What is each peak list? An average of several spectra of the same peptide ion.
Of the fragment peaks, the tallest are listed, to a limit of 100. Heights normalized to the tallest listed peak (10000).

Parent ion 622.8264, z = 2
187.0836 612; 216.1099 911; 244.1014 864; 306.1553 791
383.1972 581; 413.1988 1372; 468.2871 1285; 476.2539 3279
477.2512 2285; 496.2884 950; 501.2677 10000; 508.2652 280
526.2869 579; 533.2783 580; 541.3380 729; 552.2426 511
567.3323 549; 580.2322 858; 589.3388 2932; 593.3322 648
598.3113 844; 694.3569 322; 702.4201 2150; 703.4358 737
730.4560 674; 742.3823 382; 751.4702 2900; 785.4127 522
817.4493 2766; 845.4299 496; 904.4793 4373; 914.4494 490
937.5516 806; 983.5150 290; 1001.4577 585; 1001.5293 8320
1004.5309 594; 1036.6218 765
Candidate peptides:
#1 GWPSDLLAVMR - 99%
Mods: none; Cleavages seen: 7 of 10; Residues whose order the peaks leave open: G1-W2, A8-V9, M10-R11
Interpreted peaks: y9(2+) = 501.2677; y9 = 1001.5293; y8 = 904.4793; y4 = 476.2539; y5 = 589.3388; y7 = 817.4493; y6 = 702.4201; internal PSDL = 413.1988; a2 = 216.1099; b2 = 244.1014; y2 = 306.1553; y9-18 = 983.5150

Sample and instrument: The sample analysed here came from Zea mays. For these spectra the fragmentation method was CID.